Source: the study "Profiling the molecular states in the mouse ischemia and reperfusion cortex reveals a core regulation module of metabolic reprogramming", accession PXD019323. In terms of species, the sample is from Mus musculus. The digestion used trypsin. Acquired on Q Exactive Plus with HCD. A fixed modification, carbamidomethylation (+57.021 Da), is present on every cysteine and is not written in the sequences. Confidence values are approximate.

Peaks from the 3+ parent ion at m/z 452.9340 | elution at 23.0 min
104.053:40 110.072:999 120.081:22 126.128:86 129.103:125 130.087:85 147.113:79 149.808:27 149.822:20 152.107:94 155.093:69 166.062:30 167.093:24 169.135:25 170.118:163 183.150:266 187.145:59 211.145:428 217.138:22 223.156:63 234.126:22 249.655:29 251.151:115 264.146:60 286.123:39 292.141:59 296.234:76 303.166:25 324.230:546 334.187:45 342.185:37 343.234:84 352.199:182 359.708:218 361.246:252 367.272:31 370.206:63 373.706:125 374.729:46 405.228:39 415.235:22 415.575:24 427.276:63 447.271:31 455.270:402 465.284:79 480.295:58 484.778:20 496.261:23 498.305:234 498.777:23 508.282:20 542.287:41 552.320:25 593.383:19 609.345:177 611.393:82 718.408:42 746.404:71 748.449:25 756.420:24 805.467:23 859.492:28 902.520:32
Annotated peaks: no assignments
Sequences that fit: no peptide assigned